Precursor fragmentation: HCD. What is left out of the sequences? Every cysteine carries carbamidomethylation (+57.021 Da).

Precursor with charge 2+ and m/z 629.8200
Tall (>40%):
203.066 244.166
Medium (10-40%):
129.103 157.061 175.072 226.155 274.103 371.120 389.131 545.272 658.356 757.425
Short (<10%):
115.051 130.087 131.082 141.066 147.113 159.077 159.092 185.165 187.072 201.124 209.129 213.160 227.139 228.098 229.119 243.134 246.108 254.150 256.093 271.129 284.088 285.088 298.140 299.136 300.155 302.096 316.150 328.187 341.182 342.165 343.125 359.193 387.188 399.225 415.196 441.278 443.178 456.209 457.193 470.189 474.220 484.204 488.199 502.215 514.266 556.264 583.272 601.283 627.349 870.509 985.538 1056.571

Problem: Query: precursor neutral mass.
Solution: A neutral mass of 1257.625 Da follows from (m/z − 1.00728) × 2.

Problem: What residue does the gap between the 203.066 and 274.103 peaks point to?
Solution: Spacing 71.037 -> alanine (A), residue mass 71.037.

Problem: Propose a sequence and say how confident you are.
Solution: SDADIVIWDPK (high)

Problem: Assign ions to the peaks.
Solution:
| m/z | ion |
|---|---|
| 147.11 | y1 +K |
| 244.17 | y2 +P |
| 359.19 | y3 +D |
| 545.27 | y4 +W |
| 658.36 | y5 +I |
| 757.43 | y6 +V |
| 870.51 | y7 +I |
| 985.54 | y8 +D |
| 1056.57 | y9 +A |
| 203.07 | b2 +SD |
| 274.10 | b3 +A |
| 389.13 | b4 +D |
| 502.22 | b5 +I |
| 601.28 | b6 +V |
| 129.10 | y1-H2O |
| 130.09 | y1-NH3 |
| 226.16 | y2-H2O |
| 227.14 | y2-NH3 |
| 341.18 | y3-H2O |
| 342.17 | y3-NH3 |
| 256.09 | b3-H2O |
| 371.12 | b4-H2O |
| 484.20 | b5-H2O |
| 583.27 | b6-H2O |
| 175.07 | a2 |
| 246.11 | a3 |
| 474.22 | a5 |
| 159.08 | DA-CO internal |
| 185.17 | IV-CO internal |
| 187.07 | DA internal |
| 201.12 | DI-CO internal |
| 213.16 | IV internal |
| 229.12 | DI internal |
| 300.16 | ADI internal |
| 302.10 | DAD internal |
| 328.19 | DIV internal |
| 399.23 | ADIV internal |
| 415.20 | IWD internal |
| 514.27 | VIWD internal |
| 159.09 | imm(W) |